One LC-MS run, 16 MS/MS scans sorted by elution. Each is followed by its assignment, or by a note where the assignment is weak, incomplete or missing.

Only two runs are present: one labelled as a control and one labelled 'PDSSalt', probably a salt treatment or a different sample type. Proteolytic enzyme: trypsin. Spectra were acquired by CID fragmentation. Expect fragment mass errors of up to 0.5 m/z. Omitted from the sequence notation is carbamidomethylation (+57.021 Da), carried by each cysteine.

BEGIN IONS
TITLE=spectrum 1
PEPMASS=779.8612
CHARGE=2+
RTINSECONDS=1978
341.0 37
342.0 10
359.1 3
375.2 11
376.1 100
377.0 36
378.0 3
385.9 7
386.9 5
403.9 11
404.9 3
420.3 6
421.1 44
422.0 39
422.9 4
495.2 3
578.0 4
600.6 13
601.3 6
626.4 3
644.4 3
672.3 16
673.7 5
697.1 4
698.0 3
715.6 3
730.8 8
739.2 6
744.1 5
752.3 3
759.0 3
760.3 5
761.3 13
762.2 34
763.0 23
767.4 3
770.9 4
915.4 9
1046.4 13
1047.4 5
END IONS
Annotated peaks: 672.3 = y12++ | 1046.4 = y9 | 915.4 = y8 | 1047.4 = y9 13C | 770.9 = precursor-H2O++ | 644.4 = b6 | 495.2 = b5-H2O | 626.4 = b6-H2O
Sequence: TNPTVMPDESTNPR
How sure: 90%
Competing matches: none

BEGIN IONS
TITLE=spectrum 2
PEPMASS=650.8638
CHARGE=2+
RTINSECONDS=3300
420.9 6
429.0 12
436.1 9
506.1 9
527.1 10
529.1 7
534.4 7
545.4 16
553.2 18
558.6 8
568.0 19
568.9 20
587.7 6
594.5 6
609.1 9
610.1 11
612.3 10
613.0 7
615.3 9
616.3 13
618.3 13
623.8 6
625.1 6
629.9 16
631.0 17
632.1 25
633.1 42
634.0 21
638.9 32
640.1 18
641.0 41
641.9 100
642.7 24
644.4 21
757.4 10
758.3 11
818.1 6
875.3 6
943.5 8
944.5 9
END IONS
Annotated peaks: 641.9 = precursor-H2O++ | 644.4 = y6 | 545.4 = y5 | 757.4 = y7 | 527.1 = b6-NH3
Sequence: QADTGAIVSVLAR
How sure: 90%
Competing matches: none

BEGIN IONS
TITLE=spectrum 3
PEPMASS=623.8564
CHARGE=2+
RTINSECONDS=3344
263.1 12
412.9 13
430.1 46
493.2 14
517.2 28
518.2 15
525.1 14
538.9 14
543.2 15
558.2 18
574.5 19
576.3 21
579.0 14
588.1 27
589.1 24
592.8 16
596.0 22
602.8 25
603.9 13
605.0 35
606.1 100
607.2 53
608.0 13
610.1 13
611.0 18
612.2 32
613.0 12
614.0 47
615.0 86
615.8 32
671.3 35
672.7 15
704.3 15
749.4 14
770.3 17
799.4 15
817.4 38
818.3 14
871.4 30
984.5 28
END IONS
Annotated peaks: 615.0 = precursor-H2O++ | 430.1 = y4 | 817.4 = b7 | 671.3 = y6 | 871.4 = y8 | 984.5 = y9 | 576.3 = b5 | 574.5 = y10++ | 558.2 = b5-H2O | 770.3 = y7 | 704.3 = b6 | 799.4 = b7-H2O | 543.2 = y5 | 818.3 = b7 13C | 263.1 = b2
Sequence: VYITVQLPDAK
How sure: 99%
Competing matches: none

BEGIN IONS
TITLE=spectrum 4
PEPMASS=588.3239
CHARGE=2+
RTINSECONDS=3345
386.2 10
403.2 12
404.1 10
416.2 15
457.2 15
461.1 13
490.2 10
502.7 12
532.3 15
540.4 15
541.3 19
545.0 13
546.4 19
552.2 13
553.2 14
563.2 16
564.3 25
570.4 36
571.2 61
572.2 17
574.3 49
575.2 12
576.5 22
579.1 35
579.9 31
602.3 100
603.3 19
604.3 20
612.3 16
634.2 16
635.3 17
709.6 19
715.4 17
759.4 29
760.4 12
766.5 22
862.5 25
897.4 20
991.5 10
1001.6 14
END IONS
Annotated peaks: 602.3 = y5 | 574.3 = b5 | 579.1 = precursor-H2O++ | 862.5 = y7 | 603.3 = y5 13C | 715.4 = y6 | 416.2 = y3 | 1001.6 = b9 | 461.1 = b4 | 575.2 = b5 13C | 991.5 = y8
Sequence: LAEFLGEIQR
How sure: 99%
Competing matches: none

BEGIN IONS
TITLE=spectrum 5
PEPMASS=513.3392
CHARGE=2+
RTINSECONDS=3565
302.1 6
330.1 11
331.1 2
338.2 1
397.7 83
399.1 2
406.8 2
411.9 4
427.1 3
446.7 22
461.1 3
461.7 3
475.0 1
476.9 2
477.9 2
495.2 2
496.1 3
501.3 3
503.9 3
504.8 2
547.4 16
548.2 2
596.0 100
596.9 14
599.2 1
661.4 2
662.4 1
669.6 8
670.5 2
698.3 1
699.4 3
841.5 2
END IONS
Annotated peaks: 699.4 = y7 | 841.5 = y9
Sequence: LAAAGIVGILK
How sure: 80%
Competing matches: none of these (confidence 20%)

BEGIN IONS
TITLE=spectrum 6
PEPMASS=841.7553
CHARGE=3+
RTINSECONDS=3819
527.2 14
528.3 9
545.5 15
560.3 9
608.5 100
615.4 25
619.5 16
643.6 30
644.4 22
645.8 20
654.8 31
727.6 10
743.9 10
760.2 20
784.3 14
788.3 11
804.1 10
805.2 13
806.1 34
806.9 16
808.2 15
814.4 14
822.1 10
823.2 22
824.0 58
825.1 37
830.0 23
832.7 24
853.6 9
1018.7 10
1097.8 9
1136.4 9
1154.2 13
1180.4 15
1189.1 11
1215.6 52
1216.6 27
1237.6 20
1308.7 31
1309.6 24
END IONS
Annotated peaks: 608.5 = y12++ | 1215.6 = y12 | 654.8 = b12++ | 1308.7 = b12 | 643.6 = y13++ | 1216.6 = y12 13C | 1309.6 = b12 13C | 1237.6 = b11 | 645.8 = b12-H2O++ | 760.2 = b14++ | 619.5 = b11++ | 527.2 = b5 | 1189.1 = b23++ or y23-H2O++ | 560.3 = y6
Sequence: KPVDSSFIDTFAPNCGVQAASLAK
How sure: 90%
Competing matches: none

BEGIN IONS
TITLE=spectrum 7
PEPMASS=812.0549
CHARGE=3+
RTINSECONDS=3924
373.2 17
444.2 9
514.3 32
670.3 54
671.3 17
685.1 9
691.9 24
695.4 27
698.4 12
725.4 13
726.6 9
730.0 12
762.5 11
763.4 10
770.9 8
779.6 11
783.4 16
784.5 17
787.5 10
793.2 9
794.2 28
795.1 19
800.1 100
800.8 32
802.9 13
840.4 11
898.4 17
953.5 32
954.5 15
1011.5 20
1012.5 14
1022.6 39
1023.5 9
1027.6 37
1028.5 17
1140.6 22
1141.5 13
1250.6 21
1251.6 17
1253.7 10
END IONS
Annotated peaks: 1022.6 = b19-H2O++ | 1027.6 = y9 | 514.3 = y9++ | 695.4 = b13-H2O++ | 1028.5 = y9 13C | 373.2 = y3 | 730.0 = y14++ | 698.4 = b6 | 787.5 = y15++
Sequence: LDQLDIYDGDASTPVEETVEPK
How sure: 60%
Competing matches: none of these (confidence 40%)

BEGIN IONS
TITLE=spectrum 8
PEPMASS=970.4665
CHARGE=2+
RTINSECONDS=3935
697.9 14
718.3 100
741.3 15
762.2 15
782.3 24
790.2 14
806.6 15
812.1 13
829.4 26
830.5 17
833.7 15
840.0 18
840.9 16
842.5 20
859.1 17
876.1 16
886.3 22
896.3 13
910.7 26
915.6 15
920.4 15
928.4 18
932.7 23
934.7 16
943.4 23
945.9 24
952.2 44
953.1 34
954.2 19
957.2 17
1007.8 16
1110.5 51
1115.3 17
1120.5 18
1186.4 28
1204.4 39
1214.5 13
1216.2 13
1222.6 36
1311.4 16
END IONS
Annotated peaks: 718.3 = y6 | 1110.5 = y10 | 1222.6 = b13
Sequence: VSAGDSITVSSFAPPDDFK
How sure: 60%
Competing matches: none of these (confidence 40%)

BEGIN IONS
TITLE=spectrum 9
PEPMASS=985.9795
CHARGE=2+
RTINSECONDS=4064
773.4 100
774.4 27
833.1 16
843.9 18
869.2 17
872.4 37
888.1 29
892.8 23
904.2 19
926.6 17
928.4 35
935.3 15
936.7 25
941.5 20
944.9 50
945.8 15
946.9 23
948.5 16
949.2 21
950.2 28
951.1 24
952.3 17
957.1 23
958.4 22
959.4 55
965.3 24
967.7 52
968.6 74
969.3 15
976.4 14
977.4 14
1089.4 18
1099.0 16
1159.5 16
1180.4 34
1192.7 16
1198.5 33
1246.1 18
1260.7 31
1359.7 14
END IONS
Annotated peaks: 773.4 = y6 | 959.4 = y8 | 872.4 = y7 | 1180.4 = b11-H2O | 1198.5 = b11 | 1260.7 = y11 | 774.4 = y6 13C | 941.5 = y8-H2O | 1159.5 = y10 | 1359.7 = y12
Sequence: YGDYLVTAESVPMIQER
How sure: 90%
Competing matches: none

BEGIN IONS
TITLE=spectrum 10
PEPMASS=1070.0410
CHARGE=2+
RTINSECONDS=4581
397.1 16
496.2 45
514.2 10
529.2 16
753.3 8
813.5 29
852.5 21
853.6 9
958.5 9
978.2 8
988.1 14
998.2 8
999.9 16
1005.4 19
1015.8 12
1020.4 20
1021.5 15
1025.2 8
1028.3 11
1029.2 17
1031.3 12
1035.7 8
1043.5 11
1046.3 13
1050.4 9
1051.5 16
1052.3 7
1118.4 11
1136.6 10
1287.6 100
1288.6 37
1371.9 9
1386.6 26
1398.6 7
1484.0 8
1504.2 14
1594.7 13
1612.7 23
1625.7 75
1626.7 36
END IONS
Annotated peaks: 1287.6 = y11 | 1625.7 = y15 | 496.2 = b5-H2O | 1288.6 = y11 13C | 1626.7 = y15 13C | 813.5 = y15++ | 1386.6 = y12 | 852.5 = b9 | 1020.4 = y8 | 397.1 = b4-H2O | 1021.5 = y8 13C | 1594.7 = b16 | 514.2 = b5 | 853.6 = b9 13C | 753.3 = b8
Sequence: [Acetyl]-ATLSVPAAVPAVAEDCEQLR
How sure: 90%
Competing matches: none

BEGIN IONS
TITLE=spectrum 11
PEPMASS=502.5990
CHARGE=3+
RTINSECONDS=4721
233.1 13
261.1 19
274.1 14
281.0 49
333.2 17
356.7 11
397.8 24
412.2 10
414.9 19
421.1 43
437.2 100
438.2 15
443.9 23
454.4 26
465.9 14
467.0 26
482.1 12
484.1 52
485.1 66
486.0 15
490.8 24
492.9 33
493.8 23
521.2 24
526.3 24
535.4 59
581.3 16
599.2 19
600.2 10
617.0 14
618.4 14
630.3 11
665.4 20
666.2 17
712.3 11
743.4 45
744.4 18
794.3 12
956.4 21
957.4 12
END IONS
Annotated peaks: 437.2 = y3 | 535.4 = b9++ | 421.1 = b7++ | 454.4 = y7++ | 397.8 = y6++ | 526.3 = b9-H2O++ | 956.4 = b8 | 665.4 = y5 | 599.2 = b5 | 333.2 = y5++ | 581.3 = b5-H2O | 438.2 = y3 13C | 617.0 = b10++ | 274.1 = y2 | 957.4 = b8 13C | 794.3 = y6 | 356.7 = b6++ | 712.3 = b6 | 412.2 = b7-H2O++
Sequence: EIQDILEDIYVR
How sure: 99%
Competing matches: none

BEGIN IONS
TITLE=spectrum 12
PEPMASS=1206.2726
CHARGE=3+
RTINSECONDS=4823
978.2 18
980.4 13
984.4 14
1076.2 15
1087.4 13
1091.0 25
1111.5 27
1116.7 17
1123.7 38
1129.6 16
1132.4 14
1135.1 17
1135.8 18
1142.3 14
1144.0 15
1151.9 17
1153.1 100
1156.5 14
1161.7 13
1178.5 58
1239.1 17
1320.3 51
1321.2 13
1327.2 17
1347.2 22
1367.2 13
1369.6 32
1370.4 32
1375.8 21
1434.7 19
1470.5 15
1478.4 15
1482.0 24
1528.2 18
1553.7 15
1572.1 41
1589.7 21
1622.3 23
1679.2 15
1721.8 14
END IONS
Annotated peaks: 1153.1 = y20++ | 1320.3 = y23++ | 1572.1 = y28++ | 1369.6 = y24++ | 1111.5 = y10 | 1482.0 = b26++ | 1622.3 = y29++ | 1434.7 = y25++ | 1528.2 = y27++ | 1239.1 = y22++ | 1679.2 = y30++ | 1721.8 = b31++
Sequence: FLLTSTSEVYGDPLQHPQVETYWGNVNPIGVR
How sure: 90%
Competing matches: none

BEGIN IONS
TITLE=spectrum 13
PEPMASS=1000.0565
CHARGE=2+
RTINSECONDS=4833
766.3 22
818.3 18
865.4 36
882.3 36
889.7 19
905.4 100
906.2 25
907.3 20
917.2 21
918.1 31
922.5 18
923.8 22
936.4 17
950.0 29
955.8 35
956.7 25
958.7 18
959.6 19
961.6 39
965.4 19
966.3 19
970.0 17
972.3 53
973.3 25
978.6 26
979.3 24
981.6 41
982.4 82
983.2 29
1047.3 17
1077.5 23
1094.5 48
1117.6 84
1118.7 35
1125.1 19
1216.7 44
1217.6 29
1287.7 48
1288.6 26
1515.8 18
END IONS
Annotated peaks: 905.4 = y9 | 1117.6 = y11 | 1094.5 = b10 | 1287.7 = y13 | 1216.7 = y12 | 865.4 = b8-NH3 | 882.3 = b8 | 1118.7 = y11 13C | 1217.6 = y12 13C | 1288.6 = y13 13C | 906.2 = y9 13C | 1077.5 = b10-NH3 | 766.3 = b7-NH3 | 818.3 = y8 | 1515.8 = y15
Sequence: LQELNNAVLVSALTGDLTK
How sure: 90%
Competing matches: none

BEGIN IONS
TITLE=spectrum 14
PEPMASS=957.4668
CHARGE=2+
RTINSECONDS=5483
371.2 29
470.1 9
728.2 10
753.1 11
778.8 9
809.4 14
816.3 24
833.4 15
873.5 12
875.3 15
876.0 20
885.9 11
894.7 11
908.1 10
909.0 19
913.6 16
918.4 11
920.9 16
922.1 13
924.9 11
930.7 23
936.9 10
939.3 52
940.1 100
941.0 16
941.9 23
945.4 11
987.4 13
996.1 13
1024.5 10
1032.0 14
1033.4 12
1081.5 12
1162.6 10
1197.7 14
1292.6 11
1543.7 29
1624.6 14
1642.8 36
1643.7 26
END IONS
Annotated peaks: 1642.8 = b14 | 1543.7 = b13 | 371.2 = y3 | 1643.7 = b14 13C | 833.4 = y7 | 1081.5 = b9 | 1033.4 = y9 | 1162.6 = y10
Sequence: DWLSSYESLDTFVVPR
How sure: 90%
Competing matches: none

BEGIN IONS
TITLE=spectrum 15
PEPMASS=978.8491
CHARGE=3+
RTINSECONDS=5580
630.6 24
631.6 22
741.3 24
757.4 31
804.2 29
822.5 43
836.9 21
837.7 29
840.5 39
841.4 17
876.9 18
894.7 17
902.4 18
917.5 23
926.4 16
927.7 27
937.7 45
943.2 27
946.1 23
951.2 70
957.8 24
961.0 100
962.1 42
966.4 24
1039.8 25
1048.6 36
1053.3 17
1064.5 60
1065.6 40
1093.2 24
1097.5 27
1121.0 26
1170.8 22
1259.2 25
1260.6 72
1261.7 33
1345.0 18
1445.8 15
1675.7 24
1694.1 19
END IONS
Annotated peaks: 1260.6 = y12 | 951.2 = y9 | 1064.5 = y10 | 937.7 = b10 | 822.5 = y8 | 1065.6 = y10 13C | 840.5 = b9 | 1261.7 = y12 13C | 837.7 = b16++ | 1097.5 = y20++ | 741.3 = b8 | 841.4 = b9 13C
Sequence: AGPFVGLVVPNTYEMVPVLESPSFVASK
How sure: 90%
Competing matches: none

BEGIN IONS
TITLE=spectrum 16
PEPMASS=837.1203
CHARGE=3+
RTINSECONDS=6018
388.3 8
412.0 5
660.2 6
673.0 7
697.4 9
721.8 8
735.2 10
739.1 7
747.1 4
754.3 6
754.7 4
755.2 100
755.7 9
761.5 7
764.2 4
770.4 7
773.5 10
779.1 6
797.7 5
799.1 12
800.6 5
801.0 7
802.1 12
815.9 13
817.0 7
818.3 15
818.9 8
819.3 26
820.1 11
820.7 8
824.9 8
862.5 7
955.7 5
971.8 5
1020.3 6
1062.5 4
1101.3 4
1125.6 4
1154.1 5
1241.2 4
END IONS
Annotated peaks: 697.4 = b7 | 770.4 = y8 | 955.7 = b18++ | 1125.6 = b11
Sequence: VADLAQVISLDLDEEQGILGAAIR
How sure: 60%
Competing matches: none of these (confidence 40%)